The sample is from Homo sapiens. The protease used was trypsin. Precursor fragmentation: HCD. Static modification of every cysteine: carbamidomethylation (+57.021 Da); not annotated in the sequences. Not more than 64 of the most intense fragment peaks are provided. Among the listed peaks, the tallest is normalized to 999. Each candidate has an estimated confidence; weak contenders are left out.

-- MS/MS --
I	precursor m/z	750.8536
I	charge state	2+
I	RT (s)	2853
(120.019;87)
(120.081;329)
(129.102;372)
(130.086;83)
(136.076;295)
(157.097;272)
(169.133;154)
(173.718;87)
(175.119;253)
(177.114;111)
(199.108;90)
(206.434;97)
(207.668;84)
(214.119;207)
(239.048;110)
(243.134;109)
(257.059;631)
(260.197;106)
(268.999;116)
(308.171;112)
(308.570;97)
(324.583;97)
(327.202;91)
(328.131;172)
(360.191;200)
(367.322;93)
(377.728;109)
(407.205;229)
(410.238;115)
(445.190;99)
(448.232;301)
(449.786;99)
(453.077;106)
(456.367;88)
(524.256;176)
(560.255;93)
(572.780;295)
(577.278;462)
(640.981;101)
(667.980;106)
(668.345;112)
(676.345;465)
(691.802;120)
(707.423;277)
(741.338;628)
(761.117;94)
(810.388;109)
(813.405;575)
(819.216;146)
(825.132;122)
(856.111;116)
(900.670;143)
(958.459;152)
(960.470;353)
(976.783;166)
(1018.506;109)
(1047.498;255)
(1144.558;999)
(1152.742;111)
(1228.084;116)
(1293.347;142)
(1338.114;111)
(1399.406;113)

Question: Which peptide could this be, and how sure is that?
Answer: CPVPSFHVELCR (0.90)

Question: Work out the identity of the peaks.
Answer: imm(F) (120.081), y1 (175.119), y6^2 (407.205), y3 (448.232), y8^2 (524.256), y4-NH3 (560.255), y9^2 (572.780), y4 (577.278), y5 (676.345), y6 (813.405), y7 (960.470), y8 (1047.498), y9 (1144.558)

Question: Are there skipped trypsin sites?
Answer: None present.

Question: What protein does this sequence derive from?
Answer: Iduronate 2-sulfatase (IDS, P22304), residues 422 to 433.

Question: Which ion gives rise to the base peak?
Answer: That's y9 at m/z 1144.558, in other words the last 9 residues (PSFHVELCR), charge 1+.